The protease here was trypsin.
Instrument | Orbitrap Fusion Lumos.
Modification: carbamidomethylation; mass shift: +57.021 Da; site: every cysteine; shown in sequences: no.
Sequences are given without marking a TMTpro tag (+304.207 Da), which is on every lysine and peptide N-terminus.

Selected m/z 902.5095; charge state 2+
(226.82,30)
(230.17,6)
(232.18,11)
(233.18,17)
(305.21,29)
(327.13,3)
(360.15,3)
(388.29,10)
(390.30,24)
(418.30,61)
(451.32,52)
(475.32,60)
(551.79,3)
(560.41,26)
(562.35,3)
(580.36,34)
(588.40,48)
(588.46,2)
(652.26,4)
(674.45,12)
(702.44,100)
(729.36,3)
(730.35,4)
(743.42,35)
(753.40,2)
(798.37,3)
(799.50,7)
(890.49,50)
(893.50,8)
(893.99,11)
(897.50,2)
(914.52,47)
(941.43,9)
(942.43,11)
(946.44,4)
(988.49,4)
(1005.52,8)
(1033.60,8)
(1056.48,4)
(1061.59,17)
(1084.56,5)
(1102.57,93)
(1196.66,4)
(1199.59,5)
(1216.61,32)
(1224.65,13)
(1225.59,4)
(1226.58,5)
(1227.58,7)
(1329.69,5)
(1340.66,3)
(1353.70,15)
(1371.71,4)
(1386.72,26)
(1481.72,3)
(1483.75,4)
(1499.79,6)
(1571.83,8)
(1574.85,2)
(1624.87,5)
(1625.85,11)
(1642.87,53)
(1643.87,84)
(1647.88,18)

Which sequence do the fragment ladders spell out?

The uncharged mass of the precursor at m/z 902.5095 (2+) is 1803.004 Da.

The y ladder begins at 19.018 (water plus a proton) and is read from the C-terminus:
y1 451.32: +432.30 = K(+304.21)
y2 580.36: +129.04 = E
y3 743.42: +163.06 = Y
y4 890.49: +147.07 = F
y5 1005.52: +115.03 = D
y6 1102.57: +97.05 = P
y7 1216.61: +114.04 = N
y8 1329.69: +113.08 = L/I
y9 1386.72: +57.03 = G
From the last y ion to the whole peptide (MH+): 417.29 = L/I with the terminal +304.21

b series from the N-terminal end, starting value H+ (1.007):
b1 418.30: +417.29 = L/I with the terminal +304.21
b2 475.32: +57.02 = G
b3 588.40: +113.08 = L/I
b4 702.44: +114.04 = N
b5 799.50: +97.06 = P
b6 914.52: +115.02 = D
b7 1061.59: +147.07 = F
b8 1224.65: +163.06 = Y
b9 1353.70: +129.05 = E
The last b ion falls 432.30 short of MH+ minus water, which corresponds to K(+304.21)

The assignment is LGINPDFYEK, and calculation gives its mass as 1803.006 Da. The steps do not tell L from I, so the letters chosen there are not shown by the ladders.

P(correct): 99%
Annotated peaks:
305.21	cleaved tag
327.13	internal NPD
360.15	internal PDF
390.30	a1
418.30	b1
451.32	y1
475.32	b2
551.79	y6++
560.41	a3
562.35	y2-H2O
580.36	y2
588.40	b3
652.26	internal PDFYE
674.45	a4
702.44	b4
743.42	y3
799.50	b5
890.49	y4
893.50	precursor-H2O++
893.99	precursor-NH3++
897.50	b6-NH3
914.52	b6
988.49	y5-NH3
1005.52	y5
1033.60	a7
1061.59	b7
1084.56	y6-H2O
1102.57	y6
1196.66	a8
1199.59	y7-NH3
1216.61	y7
1224.65	b8
1329.69	y8
1353.70	b9
1386.72	y9